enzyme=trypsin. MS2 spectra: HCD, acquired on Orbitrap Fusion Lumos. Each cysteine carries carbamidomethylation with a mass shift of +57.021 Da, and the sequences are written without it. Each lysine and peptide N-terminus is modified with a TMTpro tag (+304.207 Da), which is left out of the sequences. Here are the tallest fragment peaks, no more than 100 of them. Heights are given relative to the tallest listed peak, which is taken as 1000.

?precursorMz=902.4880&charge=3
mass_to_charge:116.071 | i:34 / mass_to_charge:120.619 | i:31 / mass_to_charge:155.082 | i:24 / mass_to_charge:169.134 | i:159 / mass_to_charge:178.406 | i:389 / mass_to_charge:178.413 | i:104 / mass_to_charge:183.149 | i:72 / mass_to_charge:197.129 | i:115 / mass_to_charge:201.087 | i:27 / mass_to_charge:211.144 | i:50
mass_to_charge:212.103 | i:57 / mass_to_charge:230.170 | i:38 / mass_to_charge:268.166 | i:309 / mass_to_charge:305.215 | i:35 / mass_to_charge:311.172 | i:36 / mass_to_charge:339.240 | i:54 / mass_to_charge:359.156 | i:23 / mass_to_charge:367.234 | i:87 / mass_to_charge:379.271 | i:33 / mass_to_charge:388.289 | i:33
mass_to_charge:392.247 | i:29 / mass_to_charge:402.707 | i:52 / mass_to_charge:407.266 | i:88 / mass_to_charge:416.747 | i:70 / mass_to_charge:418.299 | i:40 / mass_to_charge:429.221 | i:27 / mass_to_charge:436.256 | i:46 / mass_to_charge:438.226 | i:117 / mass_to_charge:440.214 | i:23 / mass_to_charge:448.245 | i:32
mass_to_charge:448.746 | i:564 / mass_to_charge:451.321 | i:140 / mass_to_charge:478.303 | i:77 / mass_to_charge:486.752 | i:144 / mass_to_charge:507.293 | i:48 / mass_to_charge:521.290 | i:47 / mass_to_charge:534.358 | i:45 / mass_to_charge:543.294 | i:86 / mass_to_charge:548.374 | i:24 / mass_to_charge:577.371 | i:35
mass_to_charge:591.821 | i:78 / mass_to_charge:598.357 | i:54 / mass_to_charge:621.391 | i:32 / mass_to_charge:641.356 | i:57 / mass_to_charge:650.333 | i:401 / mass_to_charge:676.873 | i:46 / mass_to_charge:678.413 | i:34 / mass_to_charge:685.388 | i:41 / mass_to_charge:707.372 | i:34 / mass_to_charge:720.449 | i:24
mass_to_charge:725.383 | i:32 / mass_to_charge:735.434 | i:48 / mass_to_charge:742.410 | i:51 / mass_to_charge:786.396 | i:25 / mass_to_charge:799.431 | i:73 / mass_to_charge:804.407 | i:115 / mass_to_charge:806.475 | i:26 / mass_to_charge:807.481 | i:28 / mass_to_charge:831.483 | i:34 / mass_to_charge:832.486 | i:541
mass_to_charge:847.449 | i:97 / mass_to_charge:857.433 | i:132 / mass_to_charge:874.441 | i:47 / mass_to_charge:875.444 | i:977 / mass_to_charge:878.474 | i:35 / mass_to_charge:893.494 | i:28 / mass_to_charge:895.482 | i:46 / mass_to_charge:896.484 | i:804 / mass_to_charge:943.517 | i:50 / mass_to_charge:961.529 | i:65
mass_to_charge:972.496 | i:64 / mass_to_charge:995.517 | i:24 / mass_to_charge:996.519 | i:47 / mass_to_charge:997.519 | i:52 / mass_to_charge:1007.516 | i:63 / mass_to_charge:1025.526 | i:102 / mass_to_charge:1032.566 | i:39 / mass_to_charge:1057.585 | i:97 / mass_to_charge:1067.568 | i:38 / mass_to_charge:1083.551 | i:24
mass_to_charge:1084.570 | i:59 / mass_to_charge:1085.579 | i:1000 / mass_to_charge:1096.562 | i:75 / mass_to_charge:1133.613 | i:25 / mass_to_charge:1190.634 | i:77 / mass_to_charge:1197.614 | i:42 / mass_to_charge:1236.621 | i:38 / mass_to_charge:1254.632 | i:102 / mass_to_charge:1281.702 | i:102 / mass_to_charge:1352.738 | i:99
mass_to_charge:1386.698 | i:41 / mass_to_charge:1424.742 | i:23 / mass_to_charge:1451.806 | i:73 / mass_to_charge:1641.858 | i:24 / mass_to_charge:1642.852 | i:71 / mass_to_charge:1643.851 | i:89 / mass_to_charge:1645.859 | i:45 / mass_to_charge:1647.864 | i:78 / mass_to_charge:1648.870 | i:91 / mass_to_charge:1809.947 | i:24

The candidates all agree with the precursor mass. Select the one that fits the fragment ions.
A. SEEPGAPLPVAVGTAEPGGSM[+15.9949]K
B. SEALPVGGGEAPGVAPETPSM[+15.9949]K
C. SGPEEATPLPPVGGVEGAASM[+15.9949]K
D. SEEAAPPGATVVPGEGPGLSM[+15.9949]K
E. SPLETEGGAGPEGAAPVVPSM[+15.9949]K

It's A: SEEPGAPLPVAVGTAEPGGSM[+15.9949]K.

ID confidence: 0.90
Peak identities: {"internal-PG": 155.082, "internal-PV-CO": 169.134, "internal-PL-CO": 183.149, "internal-PV": 197.129, "internal-AE": 201.087, "internal-PL": 211.144, "internal-PGG": 212.103, "internal-PVA": 268.166, "cleaved tag": 305.215, "internal-GTAE": 359.156, "internal-PVAV": 367.234, "b1": 392.247, "internal-PLPV": 407.266, "y6-CH4SO 2+": 416.747, "internal-PGAPL": 436.256, "y6 2+": 448.746, "y1": 451.321, "internal-PLPVA": 478.303, "b2": 521.290, "y2-CH4SO": 534.358, "internal-PLPVAV": 577.371, "y2": 598.357, "y3-CH4SO": 621.391, "b3": 650.333, "y4-CH4SO": 678.413, "y3": 685.388, "y4-NH3": 725.383, "y5-CH4SO": 735.434, "y4": 742.410, "b5-H2O": 786.396, "y5": 799.431, "b5": 804.407, "y6-CH4SO": 832.486, "a6": 847.449, "b6-H2O": 857.433, "b6": 875.444, "y6-H2O": 878.474, "y6": 896.484, "y7-CH4SO": 961.529, "b7": 972.496, "y7-H2O": 1007.516, "y7": 1025.526, "y8-CH4SO": 1032.566, "a8": 1057.585, "b8-H2O": 1067.568, "y20-NH3 2+": 1084.570, "b8": 1085.579, "y8": 1096.562, "y9-CH4SO": 1133.613, "y10-CH4SO": 1190.634, "y9": 1197.614, "y10-H2O": 1236.621, "y10": 1254.632, "b10": 1281.702, "b11": 1352.738, "y12": 1424.742, "b12": 1451.806, "b16": 1809.947}